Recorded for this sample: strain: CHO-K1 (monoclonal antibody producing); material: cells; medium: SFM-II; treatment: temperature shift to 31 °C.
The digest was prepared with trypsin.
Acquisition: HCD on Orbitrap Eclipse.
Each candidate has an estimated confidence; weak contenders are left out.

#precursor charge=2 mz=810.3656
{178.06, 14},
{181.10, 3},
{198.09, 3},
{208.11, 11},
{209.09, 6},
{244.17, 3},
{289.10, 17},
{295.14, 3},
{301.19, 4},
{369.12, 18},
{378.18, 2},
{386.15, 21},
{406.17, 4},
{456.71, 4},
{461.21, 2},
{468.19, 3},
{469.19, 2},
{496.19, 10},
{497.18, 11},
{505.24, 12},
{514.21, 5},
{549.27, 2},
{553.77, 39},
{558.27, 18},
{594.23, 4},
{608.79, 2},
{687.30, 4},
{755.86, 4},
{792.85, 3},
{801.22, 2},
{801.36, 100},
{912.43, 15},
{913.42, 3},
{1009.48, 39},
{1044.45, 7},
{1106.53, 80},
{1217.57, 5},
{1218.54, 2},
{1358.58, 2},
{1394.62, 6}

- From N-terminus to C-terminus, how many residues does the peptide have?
  The peptide is 14 residues long.

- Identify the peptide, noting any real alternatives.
  QPC(cam)QPPPQEPC(cam)GPK (99%)

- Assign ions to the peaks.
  {"208.11": "b2-H2O", "209.09": "b2-NH3", "244.17": "y2", "289.10": "internal-C(cam)Q", "301.19": "y3", "369.12": "b3-NH3", "386.15": "b3", "456.71": "y8²⁺", "461.21": "y4", "496.19": "b4-H2O", "497.18": "b4-NH3", "505.24": "y9²⁺", "514.21": "b4", "549.27": "internal-PPPQE", "553.77": "y10²⁺", "558.27": "y5", "594.23": "b5-NH3", "608.79": "y11-H2O²⁺", "687.30": "y6", "801.36": "prec-H2O²⁺", "912.43": "y8", "1009.48": "y9", "1044.45": "b9-H2O", "1106.53": "y10", "1217.57": "y11-NH3", "1358.58": "b12-H2O", "1394.62": "y12"}

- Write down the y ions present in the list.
  y2, y3, y4, y5, y6, y8, y9, y10 and y12.

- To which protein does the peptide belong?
  Cornifin alpha (LOC100760951, A0A8C2LP27), residues 23 to 36 (shared; other genes: 2).

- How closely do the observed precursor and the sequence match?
  We calculate m/z 810.3689, so the error is -4.0 ppm.